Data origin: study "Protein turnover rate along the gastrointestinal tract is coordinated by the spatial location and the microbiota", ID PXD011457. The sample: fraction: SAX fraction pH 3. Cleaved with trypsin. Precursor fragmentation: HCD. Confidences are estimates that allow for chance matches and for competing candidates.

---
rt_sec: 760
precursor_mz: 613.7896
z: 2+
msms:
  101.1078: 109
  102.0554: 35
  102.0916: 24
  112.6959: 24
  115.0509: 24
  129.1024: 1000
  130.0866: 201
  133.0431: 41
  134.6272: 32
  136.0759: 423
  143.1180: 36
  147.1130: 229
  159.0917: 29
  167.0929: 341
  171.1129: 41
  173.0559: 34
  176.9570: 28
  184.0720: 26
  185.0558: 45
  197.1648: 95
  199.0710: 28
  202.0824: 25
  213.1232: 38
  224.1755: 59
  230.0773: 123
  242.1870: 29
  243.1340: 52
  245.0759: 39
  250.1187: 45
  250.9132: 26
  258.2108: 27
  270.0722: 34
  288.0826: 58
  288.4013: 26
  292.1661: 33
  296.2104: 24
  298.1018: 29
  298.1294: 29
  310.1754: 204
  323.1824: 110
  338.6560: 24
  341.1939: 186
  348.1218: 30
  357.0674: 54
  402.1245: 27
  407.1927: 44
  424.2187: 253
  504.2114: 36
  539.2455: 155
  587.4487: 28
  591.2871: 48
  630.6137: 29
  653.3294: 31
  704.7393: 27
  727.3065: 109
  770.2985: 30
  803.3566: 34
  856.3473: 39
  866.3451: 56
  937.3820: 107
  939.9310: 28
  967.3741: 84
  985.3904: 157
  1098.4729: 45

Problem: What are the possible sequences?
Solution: KLEEGMDNYK
Est. probability: 99%

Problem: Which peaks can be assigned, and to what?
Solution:
a1	101.1078
immonium E	102.0554
y1-H2O	129.1024
y1-NH3	130.0866
immonium Y	136.0759
y1	147.1130
b2-H2O	224.1755
b2	242.1870
y2-H2O	292.1661
y2	310.1754
y3-NH3	407.1927
y3	424.2187
y4	539.2455
y6	727.3065
b7	803.3566
y7	856.3473
y8-H2O	967.3741
y8	985.3904
y9	1098.4729

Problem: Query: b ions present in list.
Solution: b2 and b7.

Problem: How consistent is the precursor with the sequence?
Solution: The calculated m/z comes out at 613.7897, for an error of -0.2 ppm.

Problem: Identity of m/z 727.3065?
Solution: The ion observed at m/z 727.3065 is y6. It represents the last 6 residues (GMDNYK), charge 1+.

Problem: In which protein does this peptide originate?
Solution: Glutathione S-transferase omega-1 (Gsto1, O09131), residues 152 to 161.